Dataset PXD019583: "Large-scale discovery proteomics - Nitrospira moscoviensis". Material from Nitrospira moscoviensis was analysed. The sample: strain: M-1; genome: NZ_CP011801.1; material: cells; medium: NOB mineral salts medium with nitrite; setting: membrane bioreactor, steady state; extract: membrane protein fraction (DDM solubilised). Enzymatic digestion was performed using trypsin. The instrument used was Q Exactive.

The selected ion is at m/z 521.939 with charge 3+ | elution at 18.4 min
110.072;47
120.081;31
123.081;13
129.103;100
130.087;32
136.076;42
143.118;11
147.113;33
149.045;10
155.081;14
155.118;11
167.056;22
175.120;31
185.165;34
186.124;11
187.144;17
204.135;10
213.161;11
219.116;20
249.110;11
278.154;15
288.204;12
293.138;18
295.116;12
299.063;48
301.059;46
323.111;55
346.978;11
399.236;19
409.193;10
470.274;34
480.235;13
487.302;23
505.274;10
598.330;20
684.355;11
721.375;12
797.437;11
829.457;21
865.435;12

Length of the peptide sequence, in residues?
15 residues.

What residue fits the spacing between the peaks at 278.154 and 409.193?
A difference of 131.039 is observed; it matches methionine (M), residue mass 131.040.

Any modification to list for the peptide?
No modification to report.

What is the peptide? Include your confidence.
RIEAQTGSGALAMMK (confident)

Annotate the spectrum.
129.103  y1-18
130.087  y1-17
147.113  y1
278.154  y2
399.236  b3
409.193  y3
470.274  b4
480.235  y4
598.330  b5
721.375  y7
865.435  y9

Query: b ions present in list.
b3, b4 and b5.

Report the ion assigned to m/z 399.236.
The ion observed at m/z 399.236 is b3. It represents the first 3 residues (RIE), charge 1+.

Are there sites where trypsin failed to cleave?
The chain stayed uncut after R1, which makes 1.

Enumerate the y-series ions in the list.
y1, y2, y3, y4, y7 and y9.